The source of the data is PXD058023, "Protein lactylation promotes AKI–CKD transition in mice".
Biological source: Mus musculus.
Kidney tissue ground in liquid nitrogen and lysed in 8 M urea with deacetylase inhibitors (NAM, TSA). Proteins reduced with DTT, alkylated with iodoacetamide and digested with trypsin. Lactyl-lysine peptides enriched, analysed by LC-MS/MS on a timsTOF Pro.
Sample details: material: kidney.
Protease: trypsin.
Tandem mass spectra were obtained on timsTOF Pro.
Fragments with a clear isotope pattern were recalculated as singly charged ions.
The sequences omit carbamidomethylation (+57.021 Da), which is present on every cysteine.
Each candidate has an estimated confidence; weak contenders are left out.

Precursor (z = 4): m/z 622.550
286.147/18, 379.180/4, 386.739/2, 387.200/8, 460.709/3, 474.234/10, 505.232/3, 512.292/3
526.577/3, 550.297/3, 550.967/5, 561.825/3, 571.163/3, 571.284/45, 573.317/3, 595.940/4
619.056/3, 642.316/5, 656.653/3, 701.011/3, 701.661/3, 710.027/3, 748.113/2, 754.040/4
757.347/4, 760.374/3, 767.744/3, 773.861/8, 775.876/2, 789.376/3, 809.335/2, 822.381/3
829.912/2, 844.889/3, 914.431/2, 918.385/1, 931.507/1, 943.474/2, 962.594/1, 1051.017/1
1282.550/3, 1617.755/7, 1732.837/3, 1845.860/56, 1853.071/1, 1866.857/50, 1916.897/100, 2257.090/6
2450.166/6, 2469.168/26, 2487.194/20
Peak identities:
b17+	1916.897
b16+	1845.860
y5+	571.284
p+	2487.194
y5++	286.147
y4+	474.234
b13++	773.861
y3+	387.200
b14+	1617.755
y20+	2257.090
y6+	642.316
y7+	757.347
y7++	379.180
y19+++	710.027
b19+++	701.011
b16-H2O++	914.431
Best candidate: TEEGLQGHDHK[hydroxyisobutyryl]EVALDAPSPDR (confidence 35%); alternatively something unlisted (confidence 65%)